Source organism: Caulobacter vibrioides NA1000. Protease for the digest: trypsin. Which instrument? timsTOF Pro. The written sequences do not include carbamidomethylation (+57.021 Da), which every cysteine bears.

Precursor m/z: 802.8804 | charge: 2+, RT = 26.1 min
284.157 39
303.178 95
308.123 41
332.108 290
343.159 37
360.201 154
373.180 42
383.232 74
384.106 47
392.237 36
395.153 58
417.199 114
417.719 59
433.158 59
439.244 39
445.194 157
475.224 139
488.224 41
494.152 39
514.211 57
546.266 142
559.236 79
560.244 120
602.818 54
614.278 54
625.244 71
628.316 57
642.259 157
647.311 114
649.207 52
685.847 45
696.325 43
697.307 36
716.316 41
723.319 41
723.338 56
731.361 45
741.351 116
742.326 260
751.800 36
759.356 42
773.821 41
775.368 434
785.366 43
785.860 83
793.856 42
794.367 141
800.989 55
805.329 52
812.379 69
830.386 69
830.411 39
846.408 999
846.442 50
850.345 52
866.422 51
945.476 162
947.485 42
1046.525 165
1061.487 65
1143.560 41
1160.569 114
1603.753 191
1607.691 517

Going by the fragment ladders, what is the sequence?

The precursor, m/z 802.8804 with charge state 2+, has neutral mass 1603.746 Da.

The y ions, taken from the C-terminus, build up from water plus a proton (19.018):
y2 303.178: +284.160 = a gap that fits Q + R (order open)
y3 360.201: +57.023 = G
y4 475.224: +115.023 = D
y5 546.266: +71.042 = A
y6 647.311: +101.045 = T
y7 775.368: +128.057 = Q
y8 846.408: +71.040 = A
y9 945.476: +99.068 = V
y10 1046.525: +101.049 = T
y11 1160.569: +114.044 = N
From the final y ion to the full peptide (MH+): 444.18 = an unresolved gap

For the b series, read from the N-terminus and start from a proton (1.007):
b 332.108: +331.101 = an unresolved gap
b 445.194: +113.086 = L/I
b 559.236: +114.042 = N
b 759.356: +200.120 = a gap that fits L/I + S, or T + V (order open)
b 830.386: +71.030 = A

These singly charged ions give only part of the sequence: [331.101]LNTVAQTADG[284.160]. Read L as L or I.

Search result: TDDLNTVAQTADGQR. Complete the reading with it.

331.101 Da is TDD, whose residues add up to 331.102.
284.160 Da is QR, whose residues add up to 284.160.
Whole peptide: calculated 1603.744 Da, measured 1603.746.

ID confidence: 0.99
Labelled peaks: y2 303.178, b3 332.108, int(DLN) 343.159, y3 360.201, a4 417.199, b4 445.194, y4 475.224, y5 546.266, b5 559.236, y12-H2O^2 628.316, y6 647.311, y13-H2O^2 685.847, a7 731.361, b7-H2O 741.351, b7-NH3 742.326, b7 759.356, y7 775.368, precursor-NH3^2 794.367, b8-H2O 812.379, b8 830.386, y8 846.408, y9 945.476, y10 1046.525, y11 1160.569